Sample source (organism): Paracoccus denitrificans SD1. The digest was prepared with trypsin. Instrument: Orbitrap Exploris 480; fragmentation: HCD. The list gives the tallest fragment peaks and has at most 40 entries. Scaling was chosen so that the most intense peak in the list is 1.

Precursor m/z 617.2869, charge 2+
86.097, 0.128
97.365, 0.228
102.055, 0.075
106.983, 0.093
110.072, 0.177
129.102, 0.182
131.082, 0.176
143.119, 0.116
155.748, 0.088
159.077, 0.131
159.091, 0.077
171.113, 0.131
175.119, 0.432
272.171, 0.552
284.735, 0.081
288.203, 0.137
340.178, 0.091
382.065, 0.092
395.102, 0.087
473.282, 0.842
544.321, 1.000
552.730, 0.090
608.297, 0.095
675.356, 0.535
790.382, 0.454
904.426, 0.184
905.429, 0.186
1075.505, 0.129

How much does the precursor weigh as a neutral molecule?
In daltons, 1232.559, from (m/z − 1.00728) × 2.

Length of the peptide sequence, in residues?
12 residues long.

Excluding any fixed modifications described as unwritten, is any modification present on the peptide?
None to report.

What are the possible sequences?
* ASGNNDMAGQLR: high, 99%

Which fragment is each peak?
y1: 175.119
y2: 288.203
y4: 473.282
y5: 544.321
y6: 675.356
y7: 790.382
y8: 904.426
y10: 1075.505
b2: 159.077
a2: 131.082
imm(L/I): 86.097
y8 isotope: 905.429

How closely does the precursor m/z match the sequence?
Theory gives m/z 617.2857; the error is then +2.0 ppm.